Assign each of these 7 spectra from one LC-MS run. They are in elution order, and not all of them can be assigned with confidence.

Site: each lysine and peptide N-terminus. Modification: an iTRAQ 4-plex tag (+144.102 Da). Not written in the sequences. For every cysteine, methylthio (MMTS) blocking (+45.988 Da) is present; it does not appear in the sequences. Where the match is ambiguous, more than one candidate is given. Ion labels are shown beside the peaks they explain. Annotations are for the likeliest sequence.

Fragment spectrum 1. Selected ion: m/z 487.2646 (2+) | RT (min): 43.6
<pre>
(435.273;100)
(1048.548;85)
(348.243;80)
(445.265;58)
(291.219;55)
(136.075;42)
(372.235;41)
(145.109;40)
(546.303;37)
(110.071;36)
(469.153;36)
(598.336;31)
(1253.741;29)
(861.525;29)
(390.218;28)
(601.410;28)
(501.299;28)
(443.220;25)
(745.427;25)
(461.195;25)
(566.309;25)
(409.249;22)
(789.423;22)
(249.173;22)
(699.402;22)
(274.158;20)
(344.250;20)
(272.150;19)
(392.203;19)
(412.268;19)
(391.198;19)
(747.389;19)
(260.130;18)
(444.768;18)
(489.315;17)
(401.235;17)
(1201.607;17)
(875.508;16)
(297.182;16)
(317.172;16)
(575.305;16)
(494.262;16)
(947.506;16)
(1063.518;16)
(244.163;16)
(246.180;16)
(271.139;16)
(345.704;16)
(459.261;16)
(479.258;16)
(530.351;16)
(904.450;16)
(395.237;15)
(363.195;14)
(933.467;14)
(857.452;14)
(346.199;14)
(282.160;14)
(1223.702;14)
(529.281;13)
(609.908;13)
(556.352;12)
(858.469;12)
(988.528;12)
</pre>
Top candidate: no reliable match

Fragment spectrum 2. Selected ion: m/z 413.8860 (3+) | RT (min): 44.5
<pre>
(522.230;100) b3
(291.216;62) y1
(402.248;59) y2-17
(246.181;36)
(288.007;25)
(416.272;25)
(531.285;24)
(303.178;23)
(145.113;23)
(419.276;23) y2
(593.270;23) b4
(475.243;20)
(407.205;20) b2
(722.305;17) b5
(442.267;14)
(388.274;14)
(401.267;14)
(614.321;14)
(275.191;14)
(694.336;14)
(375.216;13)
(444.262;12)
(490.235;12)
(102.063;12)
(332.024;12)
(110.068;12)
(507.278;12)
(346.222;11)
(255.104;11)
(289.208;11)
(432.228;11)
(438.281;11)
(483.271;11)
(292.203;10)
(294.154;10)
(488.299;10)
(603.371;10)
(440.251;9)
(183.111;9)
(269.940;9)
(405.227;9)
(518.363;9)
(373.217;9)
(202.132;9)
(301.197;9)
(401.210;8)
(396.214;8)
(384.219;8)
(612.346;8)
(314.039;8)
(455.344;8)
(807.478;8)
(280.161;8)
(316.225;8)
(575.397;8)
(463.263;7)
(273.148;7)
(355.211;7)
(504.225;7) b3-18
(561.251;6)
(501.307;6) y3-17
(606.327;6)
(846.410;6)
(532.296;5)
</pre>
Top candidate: FDDAEVQK [high, 95%]

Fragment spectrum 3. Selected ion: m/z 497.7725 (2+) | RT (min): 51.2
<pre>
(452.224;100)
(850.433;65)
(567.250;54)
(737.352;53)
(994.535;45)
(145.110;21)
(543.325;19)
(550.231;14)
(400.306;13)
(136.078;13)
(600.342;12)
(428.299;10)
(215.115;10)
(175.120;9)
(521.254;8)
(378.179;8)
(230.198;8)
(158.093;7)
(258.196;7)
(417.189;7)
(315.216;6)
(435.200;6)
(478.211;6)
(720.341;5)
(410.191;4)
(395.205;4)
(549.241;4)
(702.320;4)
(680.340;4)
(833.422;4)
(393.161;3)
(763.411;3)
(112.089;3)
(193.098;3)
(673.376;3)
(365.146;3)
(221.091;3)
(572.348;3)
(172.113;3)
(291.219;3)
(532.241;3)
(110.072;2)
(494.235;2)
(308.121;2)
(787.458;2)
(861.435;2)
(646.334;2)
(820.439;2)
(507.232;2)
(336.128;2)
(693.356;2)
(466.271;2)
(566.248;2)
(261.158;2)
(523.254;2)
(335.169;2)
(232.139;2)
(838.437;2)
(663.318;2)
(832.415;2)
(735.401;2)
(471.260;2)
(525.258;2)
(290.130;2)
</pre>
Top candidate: unknown

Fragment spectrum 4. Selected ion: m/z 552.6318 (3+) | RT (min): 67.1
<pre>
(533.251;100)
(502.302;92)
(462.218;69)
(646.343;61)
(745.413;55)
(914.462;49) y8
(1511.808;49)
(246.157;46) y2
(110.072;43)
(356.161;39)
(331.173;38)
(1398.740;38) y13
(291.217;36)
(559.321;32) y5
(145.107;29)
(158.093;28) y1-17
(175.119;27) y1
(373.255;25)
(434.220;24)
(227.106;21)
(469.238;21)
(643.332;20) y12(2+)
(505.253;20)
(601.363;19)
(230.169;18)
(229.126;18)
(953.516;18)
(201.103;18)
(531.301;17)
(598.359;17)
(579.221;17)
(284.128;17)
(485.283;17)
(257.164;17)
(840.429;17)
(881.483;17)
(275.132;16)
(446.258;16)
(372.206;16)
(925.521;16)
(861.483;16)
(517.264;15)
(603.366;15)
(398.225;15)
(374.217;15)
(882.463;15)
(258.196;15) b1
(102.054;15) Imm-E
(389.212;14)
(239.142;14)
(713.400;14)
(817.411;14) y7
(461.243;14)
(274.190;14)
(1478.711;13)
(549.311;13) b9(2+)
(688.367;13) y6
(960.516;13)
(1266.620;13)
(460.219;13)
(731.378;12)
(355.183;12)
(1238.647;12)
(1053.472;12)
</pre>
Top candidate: LLAGSRPEEIAEAR [high, 85%]

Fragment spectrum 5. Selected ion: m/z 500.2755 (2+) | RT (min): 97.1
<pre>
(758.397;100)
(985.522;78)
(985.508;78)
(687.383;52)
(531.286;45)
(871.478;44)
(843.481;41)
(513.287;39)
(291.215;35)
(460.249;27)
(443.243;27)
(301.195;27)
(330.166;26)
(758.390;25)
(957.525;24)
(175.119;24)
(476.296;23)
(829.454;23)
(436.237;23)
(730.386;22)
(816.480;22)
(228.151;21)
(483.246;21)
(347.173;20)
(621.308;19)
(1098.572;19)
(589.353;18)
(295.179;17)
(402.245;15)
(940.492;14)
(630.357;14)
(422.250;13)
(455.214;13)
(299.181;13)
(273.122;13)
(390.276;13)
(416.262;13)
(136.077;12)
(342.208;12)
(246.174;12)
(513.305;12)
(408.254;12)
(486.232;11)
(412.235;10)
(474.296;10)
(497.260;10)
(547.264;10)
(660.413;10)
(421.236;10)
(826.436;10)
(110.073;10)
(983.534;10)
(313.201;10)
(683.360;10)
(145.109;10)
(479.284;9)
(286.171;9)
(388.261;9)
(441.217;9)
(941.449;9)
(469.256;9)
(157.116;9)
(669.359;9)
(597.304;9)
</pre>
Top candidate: no reliable match

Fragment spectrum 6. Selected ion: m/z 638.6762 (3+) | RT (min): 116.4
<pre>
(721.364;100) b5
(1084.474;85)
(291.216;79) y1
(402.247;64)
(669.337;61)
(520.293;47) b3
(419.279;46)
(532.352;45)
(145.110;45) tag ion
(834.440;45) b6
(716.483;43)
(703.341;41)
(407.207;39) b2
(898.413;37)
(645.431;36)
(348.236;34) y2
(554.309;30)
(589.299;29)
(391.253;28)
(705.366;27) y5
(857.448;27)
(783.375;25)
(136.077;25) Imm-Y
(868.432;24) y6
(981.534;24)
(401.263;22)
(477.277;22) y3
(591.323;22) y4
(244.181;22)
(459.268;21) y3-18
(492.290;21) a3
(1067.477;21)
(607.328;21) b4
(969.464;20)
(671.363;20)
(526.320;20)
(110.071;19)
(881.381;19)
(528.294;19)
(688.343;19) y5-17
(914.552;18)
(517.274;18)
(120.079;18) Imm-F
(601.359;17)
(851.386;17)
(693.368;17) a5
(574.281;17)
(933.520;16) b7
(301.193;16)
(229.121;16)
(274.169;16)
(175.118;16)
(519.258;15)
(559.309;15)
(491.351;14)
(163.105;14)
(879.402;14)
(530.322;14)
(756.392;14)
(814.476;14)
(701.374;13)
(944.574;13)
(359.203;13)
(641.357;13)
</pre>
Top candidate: DFISNIVLYNNEGK [very high, 99%]

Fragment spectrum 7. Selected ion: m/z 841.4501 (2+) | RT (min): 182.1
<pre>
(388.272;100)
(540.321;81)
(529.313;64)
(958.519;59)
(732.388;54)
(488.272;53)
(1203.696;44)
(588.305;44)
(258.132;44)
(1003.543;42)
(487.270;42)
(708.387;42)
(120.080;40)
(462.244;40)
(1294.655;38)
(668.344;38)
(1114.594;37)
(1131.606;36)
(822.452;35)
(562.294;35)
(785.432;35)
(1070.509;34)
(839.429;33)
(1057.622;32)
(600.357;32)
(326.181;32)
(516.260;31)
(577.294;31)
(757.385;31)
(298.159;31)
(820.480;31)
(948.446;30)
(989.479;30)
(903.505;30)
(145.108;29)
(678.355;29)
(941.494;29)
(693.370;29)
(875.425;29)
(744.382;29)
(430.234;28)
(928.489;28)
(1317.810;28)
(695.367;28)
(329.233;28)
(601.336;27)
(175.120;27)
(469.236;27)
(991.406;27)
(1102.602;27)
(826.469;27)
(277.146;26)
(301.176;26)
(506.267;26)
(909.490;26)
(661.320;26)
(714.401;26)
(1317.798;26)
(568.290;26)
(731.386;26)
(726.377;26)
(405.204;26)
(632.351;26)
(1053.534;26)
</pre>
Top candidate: none found

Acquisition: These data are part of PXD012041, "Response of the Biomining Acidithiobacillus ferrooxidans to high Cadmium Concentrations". Source organism: Acidithiobacillus ferrooxidans ATCC 53993. Recorded for this sample: strain: ATCC 53993; material: cells; itraq mix: control (114), adapted to 100 mM CdSO4 (115), 60 min shock in 75 mM CdSO4 (116). Enzyme used for proteolysis: trypsin. Measurements were performed with TripleTOF 5600 as the instrument.